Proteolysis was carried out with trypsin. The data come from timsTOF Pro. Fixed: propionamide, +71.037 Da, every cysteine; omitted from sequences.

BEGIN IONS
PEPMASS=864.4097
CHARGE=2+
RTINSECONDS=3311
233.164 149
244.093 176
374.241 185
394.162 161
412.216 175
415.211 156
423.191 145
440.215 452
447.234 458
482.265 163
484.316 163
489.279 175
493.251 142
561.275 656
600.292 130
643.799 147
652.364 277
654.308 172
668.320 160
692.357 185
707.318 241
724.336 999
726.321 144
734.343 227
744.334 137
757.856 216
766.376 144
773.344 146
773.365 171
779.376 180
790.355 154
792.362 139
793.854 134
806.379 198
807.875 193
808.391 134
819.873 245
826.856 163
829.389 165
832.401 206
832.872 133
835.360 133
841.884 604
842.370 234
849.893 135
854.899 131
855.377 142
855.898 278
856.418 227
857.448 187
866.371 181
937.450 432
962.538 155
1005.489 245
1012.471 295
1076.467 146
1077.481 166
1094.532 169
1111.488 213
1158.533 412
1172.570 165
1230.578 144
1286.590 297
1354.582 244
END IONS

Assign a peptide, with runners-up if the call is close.
1. FILDQCNVYNSGQR: very strong

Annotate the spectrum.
[(447.23, "y4"), (561.28, "y5"), (724.34, "y6"), (937.45, "y8"), (1111.49, "y9"), (1354.58, "y11"), (734.34, "y12 2+"), (374.24, "b3"), (489.28, "b4"), (707.32, "y6-NH3"), (806.38, "y7-NH3"), (600.29, "b5-NH3"), (773.37, "b6-H2O"), (233.16, "a2"), (855.90, "prec-NH3 2+")]

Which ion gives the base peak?
The ion observed at m/z 724.336 is y6. It represents the last 6 residues (YNSGQR), charge 1+.

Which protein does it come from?
Heterogeneous nuclear ribonucleoprotein U-like protein 2 (HNRNPUL2, Q1KMD3), residues 533 to 546.

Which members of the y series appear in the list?
y4, y5, y6, y8, y9, y11 and y12.